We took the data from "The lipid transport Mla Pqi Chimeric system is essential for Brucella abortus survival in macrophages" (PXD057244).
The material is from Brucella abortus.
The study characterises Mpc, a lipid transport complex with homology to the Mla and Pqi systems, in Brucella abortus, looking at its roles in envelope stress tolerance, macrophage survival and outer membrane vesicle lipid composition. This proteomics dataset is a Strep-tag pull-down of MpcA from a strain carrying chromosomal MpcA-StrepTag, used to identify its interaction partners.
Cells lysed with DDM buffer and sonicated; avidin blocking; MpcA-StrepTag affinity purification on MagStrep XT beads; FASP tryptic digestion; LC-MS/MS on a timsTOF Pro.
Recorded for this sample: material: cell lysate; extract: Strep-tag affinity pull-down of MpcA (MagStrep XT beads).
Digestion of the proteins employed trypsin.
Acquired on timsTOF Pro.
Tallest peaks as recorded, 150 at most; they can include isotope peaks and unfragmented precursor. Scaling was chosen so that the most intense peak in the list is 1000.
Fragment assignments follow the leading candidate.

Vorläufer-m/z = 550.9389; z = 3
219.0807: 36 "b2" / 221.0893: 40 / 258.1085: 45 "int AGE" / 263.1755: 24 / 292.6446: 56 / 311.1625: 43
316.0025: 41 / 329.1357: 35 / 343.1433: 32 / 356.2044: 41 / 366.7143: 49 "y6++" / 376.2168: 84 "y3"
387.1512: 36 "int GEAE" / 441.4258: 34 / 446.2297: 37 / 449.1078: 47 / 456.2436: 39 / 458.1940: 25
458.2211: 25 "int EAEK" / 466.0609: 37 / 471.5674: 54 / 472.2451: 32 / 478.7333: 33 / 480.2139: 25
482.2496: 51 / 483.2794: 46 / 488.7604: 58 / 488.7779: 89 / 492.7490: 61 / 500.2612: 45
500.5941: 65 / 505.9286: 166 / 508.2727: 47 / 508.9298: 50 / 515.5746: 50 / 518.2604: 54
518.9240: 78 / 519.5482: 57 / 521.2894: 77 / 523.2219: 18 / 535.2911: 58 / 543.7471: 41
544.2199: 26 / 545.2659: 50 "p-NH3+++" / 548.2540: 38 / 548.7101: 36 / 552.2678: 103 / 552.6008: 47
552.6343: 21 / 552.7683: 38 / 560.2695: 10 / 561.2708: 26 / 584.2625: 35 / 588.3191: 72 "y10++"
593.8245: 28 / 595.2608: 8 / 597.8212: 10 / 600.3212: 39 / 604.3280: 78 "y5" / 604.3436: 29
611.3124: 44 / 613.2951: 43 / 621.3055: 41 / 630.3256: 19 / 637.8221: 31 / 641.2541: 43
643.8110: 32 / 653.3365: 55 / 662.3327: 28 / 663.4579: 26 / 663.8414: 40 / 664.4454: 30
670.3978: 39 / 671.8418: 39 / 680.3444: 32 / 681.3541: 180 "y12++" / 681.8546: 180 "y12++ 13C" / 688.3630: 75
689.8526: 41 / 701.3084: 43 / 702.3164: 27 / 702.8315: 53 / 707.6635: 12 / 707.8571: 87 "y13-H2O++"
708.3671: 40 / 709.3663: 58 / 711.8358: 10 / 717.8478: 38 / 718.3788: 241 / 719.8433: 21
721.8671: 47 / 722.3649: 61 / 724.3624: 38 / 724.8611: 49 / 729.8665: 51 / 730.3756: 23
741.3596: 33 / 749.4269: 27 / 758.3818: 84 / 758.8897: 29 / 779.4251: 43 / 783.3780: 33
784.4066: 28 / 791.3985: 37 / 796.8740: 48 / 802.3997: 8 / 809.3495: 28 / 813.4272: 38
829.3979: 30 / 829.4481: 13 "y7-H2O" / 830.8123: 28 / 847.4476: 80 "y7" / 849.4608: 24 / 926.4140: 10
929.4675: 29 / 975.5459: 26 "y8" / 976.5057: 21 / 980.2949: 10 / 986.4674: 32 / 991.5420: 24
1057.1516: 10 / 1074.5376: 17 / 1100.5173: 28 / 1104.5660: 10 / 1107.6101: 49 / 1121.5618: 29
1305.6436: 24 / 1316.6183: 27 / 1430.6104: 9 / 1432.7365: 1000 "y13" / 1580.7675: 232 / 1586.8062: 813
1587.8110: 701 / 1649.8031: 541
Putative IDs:
- AM[Oxidation]AGEAEKDKLDQTK (secure)
PTMs: oxidation on M2 | Formula: C67H115N19O27S | Calculated mass: 1649.7931 Da | Mass error: +1.1 ppm | Intensity explained: 23% | Backbone bonds with an ion: 8 of 14 | Protein: Parvulin-like PPIase (BruAb1_1919, Q57AV6) | Position in protein: 109-123 | Protein's organism: Brucella abortus | Stretches of unproven order: A1-M2, G4-E5, A6-E7, L11-D12, Q13-K15